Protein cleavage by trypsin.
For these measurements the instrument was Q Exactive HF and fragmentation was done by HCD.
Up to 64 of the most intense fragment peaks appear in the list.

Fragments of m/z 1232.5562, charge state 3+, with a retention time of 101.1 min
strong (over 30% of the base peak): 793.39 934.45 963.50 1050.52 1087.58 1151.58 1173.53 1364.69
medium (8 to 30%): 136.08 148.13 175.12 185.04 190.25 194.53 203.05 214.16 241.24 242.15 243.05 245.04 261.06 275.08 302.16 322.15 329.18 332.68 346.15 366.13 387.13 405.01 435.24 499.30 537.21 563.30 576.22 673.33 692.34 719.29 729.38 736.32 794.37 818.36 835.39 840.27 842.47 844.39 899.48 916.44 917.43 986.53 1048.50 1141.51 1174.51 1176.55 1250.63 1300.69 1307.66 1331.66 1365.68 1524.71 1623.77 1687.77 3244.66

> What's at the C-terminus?
It is arginine (R).

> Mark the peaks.
136.08 -> Imm-Y, 175.12 -> y(1), 214.16 -> a(2), 242.15 -> b(2), 275.08 -> internal NC[+57.0215], 322.15 -> y(2), 329.18 -> b(3), 366.13 -> internal SYD, 435.24 -> y(3), 499.30 -> y(4)-CH4SO, 563.30 -> y(4), 692.34 -> y(5), 719.29 -> b(6)-NH3, 736.32 -> b(6), 793.39 -> y(6), 818.36 -> b(7)-NH3, 835.39 -> b(7), 842.47 -> y(7)-CH4SO, 844.39 -> y(15)++, 916.44 -> b(8)-H2O, 917.43 -> b(8)-NH3, 934.45 -> b(8), 963.50 -> y(8), 986.53 -> y(9)-CH4SO, 1048.50 -> b(9), 1050.52 -> y(9), 1087.58 -> y(10)-CH4SO, 1151.58 -> y(10), 1173.53 -> y(21)++, 1176.55 -> b(10), 1250.63 -> y(11), 1300.69 -> y(13)-CH4SO, 1307.66 -> y(12), 1364.69 -> y(13), 1524.71 -> y(14), 1687.77 -> y(15)

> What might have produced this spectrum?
{"QLSYDEVVNQSSPSNC[+57.0215]TVYC[+57.0215]GGVTSGLTEQLM[+15.9949]R": 0.99}

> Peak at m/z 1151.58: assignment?
For m/z 1151.58, the assignment is y(10): the last 10 residues (TSGLTEQLMR), charge 1+.